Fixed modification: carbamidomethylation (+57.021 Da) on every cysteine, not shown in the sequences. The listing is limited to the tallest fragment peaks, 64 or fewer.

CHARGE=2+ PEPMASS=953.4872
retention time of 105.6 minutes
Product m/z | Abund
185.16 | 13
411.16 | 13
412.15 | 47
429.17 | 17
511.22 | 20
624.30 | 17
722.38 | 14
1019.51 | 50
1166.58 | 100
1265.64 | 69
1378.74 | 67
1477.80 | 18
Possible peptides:
* QNGEVIVFSQDLTTAQR: 90%
Formula: C81H132N24O29 | Mass error: +0.3 ppm | Share of listed intensity explained: 97% | Bond coverage: 5 of 16 | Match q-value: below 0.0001 | Taxon: Caenorhabditis elegans | Neutral mass: 1904.960 Da | Order not fixed by the main ion series: Q1-E4, S9-R17
Annotation: [(411.16, "b4-H2O"), (412.15, "b4-NH3"), (429.17, "b4"), (511.22, "b5-NH3"), (624.30, "b6-NH3"), (722.38, "b7-H2O"), (1019.51, "y9"), (1166.58, "y10"), (1265.64, "y11"), (1378.74, "y12"), (1477.80, "y13")]

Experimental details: Species of origin: Caenorhabditis elegans. Sample details: material: whole animals, neuronal proteins labelled by TurboID; genotype: pan-neuronal pkc-1(A160E) gain of function; pan-neuronal TurboID; time: young adult; extract: streptavidin-enriched proteins, total peptides. Proteins were proteolysed with trypsin. How were the spectra acquired? On Q Exactive HF, using HCD.